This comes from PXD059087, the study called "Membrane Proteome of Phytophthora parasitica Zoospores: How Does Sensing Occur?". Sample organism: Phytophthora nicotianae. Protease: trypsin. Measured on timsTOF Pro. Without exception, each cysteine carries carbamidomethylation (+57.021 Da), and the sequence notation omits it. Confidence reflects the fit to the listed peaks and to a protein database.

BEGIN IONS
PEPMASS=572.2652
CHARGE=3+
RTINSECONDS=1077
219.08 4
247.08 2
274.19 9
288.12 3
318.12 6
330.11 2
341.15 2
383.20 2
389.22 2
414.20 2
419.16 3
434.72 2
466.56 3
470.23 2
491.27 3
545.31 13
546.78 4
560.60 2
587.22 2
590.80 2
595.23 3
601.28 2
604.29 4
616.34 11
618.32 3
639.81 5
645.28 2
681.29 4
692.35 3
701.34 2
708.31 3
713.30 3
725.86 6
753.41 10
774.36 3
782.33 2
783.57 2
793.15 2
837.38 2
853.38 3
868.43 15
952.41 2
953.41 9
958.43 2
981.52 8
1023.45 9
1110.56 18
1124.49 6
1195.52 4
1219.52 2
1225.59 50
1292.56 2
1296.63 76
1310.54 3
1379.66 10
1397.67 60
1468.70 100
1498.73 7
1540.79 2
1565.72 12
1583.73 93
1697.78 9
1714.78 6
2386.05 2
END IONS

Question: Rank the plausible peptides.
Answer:
- MDATAN[Deamidated]EIDHAGVDVR (prob. 0.99)

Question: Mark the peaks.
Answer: y2 274.19; y3 389.22; y5 545.31; y6 616.34; y7 753.41; y8 868.43; y8++ 434.72; y9 981.52; y10 1110.56; y11 1225.59; y12 1296.63; y13 1397.67; y13+++ 466.56; y14 1468.70; y15 1583.73; b4 419.16; y10-H2O++ 546.78; y11-H2O++ 604.29; y12-H2O++ 639.81; y13-H2O 1379.66; y14-H2O++ 725.86; y15-H2O 1565.72; b6-H2O 587.22; a2 219.08; p 1714.78; DAT internal 288.12